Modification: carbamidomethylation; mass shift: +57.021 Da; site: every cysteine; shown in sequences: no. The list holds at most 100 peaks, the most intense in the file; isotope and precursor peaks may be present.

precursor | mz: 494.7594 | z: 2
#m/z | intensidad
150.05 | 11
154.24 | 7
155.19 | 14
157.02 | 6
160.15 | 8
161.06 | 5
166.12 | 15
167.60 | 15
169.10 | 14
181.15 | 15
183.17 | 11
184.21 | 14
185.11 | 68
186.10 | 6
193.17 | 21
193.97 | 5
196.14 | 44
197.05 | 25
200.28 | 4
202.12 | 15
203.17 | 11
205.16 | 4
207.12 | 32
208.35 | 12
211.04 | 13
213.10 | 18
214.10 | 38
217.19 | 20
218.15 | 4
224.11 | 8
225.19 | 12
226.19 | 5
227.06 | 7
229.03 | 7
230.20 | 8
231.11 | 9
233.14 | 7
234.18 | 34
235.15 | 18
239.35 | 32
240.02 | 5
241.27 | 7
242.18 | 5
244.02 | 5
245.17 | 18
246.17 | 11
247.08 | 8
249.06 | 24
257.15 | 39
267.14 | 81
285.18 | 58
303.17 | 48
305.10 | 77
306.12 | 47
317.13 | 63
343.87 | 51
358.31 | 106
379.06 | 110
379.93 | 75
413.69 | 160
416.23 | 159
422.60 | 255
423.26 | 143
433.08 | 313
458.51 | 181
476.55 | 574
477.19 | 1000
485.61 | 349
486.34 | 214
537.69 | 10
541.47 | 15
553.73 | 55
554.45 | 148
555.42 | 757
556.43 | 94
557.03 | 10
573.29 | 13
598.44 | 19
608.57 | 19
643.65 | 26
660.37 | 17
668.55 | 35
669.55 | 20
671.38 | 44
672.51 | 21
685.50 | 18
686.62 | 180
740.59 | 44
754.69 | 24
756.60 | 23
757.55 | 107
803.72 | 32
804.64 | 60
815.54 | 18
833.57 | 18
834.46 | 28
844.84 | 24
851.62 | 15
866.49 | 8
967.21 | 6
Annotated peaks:
555.42: y4
485.61: parent-H2O(2+)
458.51: y3
686.62: y5
416.23: b5-H2O
757.55: y6
556.43: y4+i
185.11: y1
804.64: b8
285.18: b4-H2O
343.87: y5(2+)
303.17: b4
740.59: y6-NH3
214.10: b3-H2O
Leading candidate: GSSAMPHK(+8.01)R(+10.01) (99%)
Mass error: +0.3 ppm | Share of listed intensity explained: 33% | Bonds covered: 5 of 8 | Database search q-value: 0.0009 | Source protein: Adenylosuccinate lyase (purB, Q99SX9) | Position in protein: 261-269 | Taxon: Staphylococcus aureus | Precursor neutral mass: 987.504 Da | Order taken from the database: G1-S3, H7-K8

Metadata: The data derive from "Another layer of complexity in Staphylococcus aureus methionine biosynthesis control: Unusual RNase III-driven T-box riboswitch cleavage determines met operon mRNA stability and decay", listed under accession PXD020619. Organism of origin: Staphylococcus aureus subsp. aureus str. Newman. Recorded for this sample: strain: Newman; material: cells; medium: chemically defined medium without methionine; treatment: methionine addition after methionine deprivation; dose: 10 mM methionine. Protein digestion was performed with trypsin. Fragment m/z values are accurate only to about 0.5.